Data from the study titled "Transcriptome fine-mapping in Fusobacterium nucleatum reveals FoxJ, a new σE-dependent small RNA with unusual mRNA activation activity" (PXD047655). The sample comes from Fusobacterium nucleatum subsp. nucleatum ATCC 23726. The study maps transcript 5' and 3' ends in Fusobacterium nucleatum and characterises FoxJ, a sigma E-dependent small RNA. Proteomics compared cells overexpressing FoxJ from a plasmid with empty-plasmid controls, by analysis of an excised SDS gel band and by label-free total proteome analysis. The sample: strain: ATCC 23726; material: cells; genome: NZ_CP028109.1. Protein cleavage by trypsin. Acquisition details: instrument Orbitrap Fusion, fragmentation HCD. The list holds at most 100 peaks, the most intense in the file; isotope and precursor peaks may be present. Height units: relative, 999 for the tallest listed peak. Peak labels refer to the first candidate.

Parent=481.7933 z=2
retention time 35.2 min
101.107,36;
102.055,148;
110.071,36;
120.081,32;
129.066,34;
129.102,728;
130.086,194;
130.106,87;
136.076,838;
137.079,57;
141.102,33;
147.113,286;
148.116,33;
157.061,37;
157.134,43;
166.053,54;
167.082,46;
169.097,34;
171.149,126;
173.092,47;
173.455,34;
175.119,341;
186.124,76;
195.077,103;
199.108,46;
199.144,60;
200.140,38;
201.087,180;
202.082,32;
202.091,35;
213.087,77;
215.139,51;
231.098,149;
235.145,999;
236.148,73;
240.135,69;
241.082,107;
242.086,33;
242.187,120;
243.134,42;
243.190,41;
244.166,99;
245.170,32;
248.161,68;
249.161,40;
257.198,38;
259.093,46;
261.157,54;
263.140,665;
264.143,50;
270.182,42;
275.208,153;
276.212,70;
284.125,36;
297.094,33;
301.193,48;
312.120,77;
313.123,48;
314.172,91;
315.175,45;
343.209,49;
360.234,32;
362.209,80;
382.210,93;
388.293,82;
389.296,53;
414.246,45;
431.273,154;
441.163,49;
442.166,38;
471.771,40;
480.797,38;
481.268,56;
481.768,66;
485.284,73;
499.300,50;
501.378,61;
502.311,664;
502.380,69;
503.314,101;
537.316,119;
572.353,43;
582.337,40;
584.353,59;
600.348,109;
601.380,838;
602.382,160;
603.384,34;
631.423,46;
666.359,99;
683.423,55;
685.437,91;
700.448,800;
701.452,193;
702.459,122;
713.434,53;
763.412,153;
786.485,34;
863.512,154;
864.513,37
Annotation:
m/z 175.12: y1 +R
m/z 360.23: y2 +K[Carbamidomethyl]
m/z 431.27: y3 +A
m/z 502.31: y4 +A
m/z 601.38: y5 +V
m/z 301.19: y5++
m/z 700.45: y6 +V
m/z 863.51: y7 +Y
m/z 263.14: b2 +VY
m/z 362.21: b3 +V
m/z 343.21: y2-NH3
m/z 414.25: y3-NH3
m/z 485.28: y4-NH3
m/z 584.35: y5-NH3
m/z 683.42: y6-NH3
m/z 235.15: a2
m/z 171.15: int VV-CO
m/z 199.14: int VV
m/z 270.18: int VVA
m/z 136.08: immonium Y
m/z 137.08: immonium Y 13C
m/z 236.15: a2 13C
m/z 264.14: b2 13C
m/z 503.31: y4 13C
m/z 602.38: y5 13C
m/z 603.38: y5 13C2
m/z 701.45: y6 13C
m/z 702.46: y6 13C2
m/z 864.51: y7 13C
First choice: VYVVAAK[Carbamidomethyl]R
Assignment confidence: probable
Runners-up: n/a
Modified residues: carbamidomethylation on K7; Calculated monoisotopic mass: 961.5709 Da; Bond coverage: 7 of 7; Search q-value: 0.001; Protein match: Acetyl-CoA C-acetyltransferase (atoB, D5RE94); Location: 4-11; Order not fixed by the main ion series: none